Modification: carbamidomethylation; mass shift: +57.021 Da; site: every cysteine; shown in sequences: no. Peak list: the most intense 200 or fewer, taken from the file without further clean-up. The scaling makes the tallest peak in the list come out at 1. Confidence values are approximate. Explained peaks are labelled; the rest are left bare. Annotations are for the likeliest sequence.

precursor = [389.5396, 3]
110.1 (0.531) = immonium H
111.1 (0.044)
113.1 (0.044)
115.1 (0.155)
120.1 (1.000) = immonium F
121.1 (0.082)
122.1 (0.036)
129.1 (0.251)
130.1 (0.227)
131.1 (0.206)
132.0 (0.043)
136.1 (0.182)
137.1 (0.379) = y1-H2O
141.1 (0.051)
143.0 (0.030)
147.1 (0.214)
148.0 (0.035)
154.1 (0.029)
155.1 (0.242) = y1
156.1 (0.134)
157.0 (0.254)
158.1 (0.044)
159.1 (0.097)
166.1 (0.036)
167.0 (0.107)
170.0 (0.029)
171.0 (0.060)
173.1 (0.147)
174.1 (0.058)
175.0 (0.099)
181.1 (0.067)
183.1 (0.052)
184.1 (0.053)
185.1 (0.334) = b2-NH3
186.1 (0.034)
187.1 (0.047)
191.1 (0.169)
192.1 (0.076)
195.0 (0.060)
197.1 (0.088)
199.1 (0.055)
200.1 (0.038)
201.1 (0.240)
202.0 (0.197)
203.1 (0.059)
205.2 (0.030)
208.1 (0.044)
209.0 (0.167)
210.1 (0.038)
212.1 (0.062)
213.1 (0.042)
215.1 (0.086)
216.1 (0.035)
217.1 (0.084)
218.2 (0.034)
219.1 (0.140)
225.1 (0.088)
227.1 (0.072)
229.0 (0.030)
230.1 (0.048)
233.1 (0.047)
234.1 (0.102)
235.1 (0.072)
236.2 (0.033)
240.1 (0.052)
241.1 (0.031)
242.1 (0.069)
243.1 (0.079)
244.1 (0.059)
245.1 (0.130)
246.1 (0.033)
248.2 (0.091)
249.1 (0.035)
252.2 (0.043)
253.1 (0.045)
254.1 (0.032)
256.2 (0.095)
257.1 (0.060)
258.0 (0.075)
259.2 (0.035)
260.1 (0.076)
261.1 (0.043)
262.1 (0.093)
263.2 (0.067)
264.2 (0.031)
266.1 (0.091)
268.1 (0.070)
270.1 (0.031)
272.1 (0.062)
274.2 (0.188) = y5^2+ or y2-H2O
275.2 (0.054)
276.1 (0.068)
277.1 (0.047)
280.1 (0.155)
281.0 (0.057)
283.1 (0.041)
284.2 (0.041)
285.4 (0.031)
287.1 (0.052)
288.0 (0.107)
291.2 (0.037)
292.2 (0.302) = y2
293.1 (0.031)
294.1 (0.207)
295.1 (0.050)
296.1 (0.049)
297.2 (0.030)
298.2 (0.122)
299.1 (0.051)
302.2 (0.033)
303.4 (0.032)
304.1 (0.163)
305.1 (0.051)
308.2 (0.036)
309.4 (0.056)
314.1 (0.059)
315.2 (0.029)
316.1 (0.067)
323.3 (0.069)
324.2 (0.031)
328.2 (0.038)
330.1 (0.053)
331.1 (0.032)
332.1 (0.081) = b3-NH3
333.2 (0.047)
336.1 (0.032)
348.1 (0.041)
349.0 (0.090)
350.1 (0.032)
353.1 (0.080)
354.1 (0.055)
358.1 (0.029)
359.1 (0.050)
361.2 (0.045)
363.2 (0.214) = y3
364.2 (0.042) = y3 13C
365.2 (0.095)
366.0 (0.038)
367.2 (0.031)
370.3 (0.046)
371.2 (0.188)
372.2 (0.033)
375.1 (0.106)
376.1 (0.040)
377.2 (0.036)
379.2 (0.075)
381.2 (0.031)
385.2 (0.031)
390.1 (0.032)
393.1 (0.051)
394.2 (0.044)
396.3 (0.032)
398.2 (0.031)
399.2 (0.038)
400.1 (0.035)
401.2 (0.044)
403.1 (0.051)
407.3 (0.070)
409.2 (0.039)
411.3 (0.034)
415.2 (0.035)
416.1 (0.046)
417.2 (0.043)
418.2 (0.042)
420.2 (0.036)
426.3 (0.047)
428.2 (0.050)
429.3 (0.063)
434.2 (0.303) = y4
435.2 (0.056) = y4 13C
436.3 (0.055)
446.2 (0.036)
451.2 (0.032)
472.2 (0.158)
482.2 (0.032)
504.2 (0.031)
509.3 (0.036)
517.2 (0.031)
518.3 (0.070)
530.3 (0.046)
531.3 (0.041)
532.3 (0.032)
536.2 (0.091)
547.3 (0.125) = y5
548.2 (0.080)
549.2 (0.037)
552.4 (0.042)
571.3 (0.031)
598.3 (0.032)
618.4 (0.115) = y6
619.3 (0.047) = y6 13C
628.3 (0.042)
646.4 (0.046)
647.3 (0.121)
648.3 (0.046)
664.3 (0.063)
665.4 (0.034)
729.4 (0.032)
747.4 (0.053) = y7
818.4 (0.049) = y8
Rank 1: SNFAEALAAHK[Label:13C(6)15N(2)]
Certainty: firm
Modifications: a heavy SILAC label on K11; Molecular formula: C45[13C]6H79N13[15N]2O16; Precursor mass error: -0.1 ppm; Cleavages seen: 8 of 10; Taxon: Homo sapiens; Precursor neutral mass: 1165.597 Da; Order not fixed by the main ion series: S1-F3

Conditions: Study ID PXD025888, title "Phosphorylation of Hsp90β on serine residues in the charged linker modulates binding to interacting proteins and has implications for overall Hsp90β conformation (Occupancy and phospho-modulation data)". The biological source of the sample is Homo sapiens. The data come from Orbitrap Fusion. Low-resolution MS/MS; allow 0.5 m/z on fragment masses.